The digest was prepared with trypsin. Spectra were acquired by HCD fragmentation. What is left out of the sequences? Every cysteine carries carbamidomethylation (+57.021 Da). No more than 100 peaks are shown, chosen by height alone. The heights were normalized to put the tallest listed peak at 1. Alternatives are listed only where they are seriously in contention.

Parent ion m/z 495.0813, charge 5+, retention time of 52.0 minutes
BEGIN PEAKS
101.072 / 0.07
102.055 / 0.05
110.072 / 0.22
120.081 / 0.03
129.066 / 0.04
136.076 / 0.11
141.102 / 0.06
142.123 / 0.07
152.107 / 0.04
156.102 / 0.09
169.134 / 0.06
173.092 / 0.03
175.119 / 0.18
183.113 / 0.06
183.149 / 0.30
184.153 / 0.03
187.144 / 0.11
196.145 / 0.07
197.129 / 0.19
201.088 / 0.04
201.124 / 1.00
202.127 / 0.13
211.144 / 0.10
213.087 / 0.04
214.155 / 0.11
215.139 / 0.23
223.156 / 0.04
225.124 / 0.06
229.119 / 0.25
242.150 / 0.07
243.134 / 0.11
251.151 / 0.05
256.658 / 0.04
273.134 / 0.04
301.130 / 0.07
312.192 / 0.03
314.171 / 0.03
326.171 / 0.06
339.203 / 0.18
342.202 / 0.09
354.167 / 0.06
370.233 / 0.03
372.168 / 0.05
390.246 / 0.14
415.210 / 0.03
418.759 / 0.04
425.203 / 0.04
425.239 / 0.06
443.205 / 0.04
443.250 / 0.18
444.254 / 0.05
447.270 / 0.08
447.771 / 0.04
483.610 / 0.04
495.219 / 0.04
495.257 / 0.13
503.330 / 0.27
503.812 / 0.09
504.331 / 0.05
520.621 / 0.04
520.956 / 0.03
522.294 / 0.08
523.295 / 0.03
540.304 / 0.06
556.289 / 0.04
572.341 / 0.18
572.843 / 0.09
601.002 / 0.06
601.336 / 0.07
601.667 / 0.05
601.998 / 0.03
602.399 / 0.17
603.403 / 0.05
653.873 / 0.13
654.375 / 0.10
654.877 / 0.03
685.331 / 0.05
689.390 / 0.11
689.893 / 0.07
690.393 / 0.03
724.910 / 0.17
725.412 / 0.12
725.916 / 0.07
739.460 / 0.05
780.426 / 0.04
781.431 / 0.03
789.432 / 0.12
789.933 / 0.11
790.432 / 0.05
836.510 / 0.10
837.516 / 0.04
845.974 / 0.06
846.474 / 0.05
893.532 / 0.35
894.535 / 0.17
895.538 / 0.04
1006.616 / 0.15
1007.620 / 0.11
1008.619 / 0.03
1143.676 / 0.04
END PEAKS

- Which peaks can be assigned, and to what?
  175.12	y1
390.25	y3
503.33	y4
602.40	y5
739.46	y6
370.23	y6++
836.51	y7
418.76	y7++
893.53	y8
447.27	y8++
1006.62	y9
503.81	y9++
1143.68	y10
572.34	y10++
653.87	y11++
689.39	y12++
724.91	y13++
483.61	y13+++
789.43	y14++
845.97	y15++
229.12	b2
342.20	b3
443.25	b4
540.30	b5
780.43	y14-H2O++
425.24	b4-H2O
522.29	b5-H2O
201.12	a2
173.09	internal-EA-CO
183.15	internal-PI-CO
187.14	internal-LT-CO
197.13	internal-LT-H2O
201.09	internal-EA
211.14	internal-PI
214.16	internal-IQ-CO
215.14	internal-LT
223.16	internal-HL-CO
225.12	internal-IE-H2O
242.15	internal-IQ
243.13	internal-IE
251.15	internal-HL
273.13	internal-YH-CO
301.13	internal-YH
312.19	internal-LTP
314.17	internal-IEA
339.20	internal-PIQ
372.17	internal-AYH
443.21	internal-AAYH
101.07	Imm-Q
102.06	Imm-E
110.07	Imm-H
136.08	Imm-Y
184.15	internal-PI-CO iso1
202.13	a2 iso1
444.25	b4 iso1
447.77	y8++ iso1
504.33	y4 iso1
523.30	b5-H2O iso1
572.84	y10++ iso1
603.40	y5 iso1
654.38	y11++ iso1
654.88	y11++ iso2
689.89	y12++ iso1
690.39	y12++ iso2
725.41	y13++ iso1
725.92	y13++ iso2
789.93	y14++ iso1
790.43	y14++ iso2
837.52	y7 iso1
846.47	y15++ iso1
894.54	y8 iso1
895.54	y8 iso2
1007.62	y9 iso1
1008.62	y9 iso2

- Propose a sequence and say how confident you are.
  DILTPIQIEAAYHLGPHVISKR
Confidence: almost certain

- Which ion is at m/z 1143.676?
  m/z 1143.676 represents y10, namely the last 10 residues (HLGPHVISKR), charge 1+.